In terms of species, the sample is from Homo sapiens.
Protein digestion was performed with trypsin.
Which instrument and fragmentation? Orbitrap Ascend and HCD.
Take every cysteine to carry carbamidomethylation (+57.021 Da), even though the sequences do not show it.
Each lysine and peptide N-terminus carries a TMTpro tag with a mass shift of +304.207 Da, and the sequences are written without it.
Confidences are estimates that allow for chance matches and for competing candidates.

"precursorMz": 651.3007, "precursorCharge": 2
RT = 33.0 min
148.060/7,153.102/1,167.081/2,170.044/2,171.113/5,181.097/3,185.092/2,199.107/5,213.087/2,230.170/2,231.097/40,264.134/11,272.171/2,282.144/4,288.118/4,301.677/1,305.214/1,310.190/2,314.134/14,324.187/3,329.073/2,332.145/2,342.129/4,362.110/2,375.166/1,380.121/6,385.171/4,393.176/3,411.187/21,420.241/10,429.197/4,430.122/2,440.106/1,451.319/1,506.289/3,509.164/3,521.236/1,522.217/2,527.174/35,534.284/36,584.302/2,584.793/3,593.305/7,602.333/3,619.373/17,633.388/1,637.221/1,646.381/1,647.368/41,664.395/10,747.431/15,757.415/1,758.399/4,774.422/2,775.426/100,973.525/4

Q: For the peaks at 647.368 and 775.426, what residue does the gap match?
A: The residue matching the gap of 128.058 is glutamine (Q), residue mass 128.059.

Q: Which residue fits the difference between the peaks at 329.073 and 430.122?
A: The spacing of 101.049 matches threonine (T), whose residue mass is 101.048.

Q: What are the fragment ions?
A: {"y1": 148.060, "y2": 329.073, "y3": 430.122, "y4": 527.174, "b1": 420.241, "b2": 534.284, "b3": 647.368, "b4": 775.426, "b6": 973.525, "y2-H3PO4": 231.097, "y3-H3PO4": 332.145, "y4-H3PO4": 429.197, "y4-H2O": 509.164, "y5-H2O": 637.221, "b4-H2O": 757.415, "b4-NH3": 758.399, "a2": 506.289, "a3": 619.373, "a4": 747.431, "int. PT-CO": 171.113, "int. PT-H2O": 181.097, "int. PT": 199.107, "int. PTT(+79.97)-H2O": 362.110, "int. PTT(+79.97)": 380.121, "cleaved tag": 305.214}

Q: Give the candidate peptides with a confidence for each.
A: DNIQPTT(+79.97)E (99%)

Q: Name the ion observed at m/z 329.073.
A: The signal at m/z 329.073 is annotated y2: the last 2 residues (TE), charge 1+.

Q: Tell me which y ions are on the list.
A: y1, y2, y3 and y4.

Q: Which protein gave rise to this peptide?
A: Thyroid hormone receptor-associated protein 3 (THRAP3, Q9Y2W1), residues 948 to 955.

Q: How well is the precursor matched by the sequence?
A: Calculation gives m/z 651.3009, hence an error of -0.3 ppm.